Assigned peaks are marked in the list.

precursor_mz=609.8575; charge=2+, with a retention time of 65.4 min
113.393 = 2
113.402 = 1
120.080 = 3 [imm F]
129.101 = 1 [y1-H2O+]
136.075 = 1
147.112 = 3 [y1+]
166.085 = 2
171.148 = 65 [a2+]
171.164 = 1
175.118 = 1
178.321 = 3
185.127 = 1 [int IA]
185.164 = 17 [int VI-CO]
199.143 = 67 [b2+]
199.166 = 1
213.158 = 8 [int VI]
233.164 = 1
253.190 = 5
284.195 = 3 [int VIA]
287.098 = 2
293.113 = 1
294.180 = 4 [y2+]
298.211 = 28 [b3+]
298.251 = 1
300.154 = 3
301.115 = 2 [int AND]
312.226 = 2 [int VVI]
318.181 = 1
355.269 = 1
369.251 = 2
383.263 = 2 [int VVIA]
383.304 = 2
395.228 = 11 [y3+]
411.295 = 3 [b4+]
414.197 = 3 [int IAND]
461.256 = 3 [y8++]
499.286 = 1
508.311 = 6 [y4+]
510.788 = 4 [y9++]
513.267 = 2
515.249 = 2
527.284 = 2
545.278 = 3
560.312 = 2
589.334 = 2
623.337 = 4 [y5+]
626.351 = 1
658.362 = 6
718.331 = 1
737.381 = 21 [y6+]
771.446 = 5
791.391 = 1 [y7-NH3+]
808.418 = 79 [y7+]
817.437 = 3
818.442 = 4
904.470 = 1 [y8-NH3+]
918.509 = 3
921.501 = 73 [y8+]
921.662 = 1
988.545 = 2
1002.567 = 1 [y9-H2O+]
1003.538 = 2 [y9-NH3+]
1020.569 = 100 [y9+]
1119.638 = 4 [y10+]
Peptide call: VVVIANDITFK (confidence 0.99)
PTMs: none | Molecular formula: C57H95N13O16 | Mass error: -1.3 ppm | Intensity explained: 88% | Bonds covered: 10 of 10 | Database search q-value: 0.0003 | Measured neutral mass: 1217.700 Da | Order not fixed by the main ion series: none

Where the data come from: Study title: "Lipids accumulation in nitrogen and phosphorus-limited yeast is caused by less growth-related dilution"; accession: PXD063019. Organisms in this study: Yarrowia lipolytica and Rhodotorula toruloides. Conditions of this sample: strain: IFO0880; material: cells; method: label-free data-dependent acquisition, Orbitrap Fusion Lumos. The protease used was trypsin. Precursors were fragmented using HCD.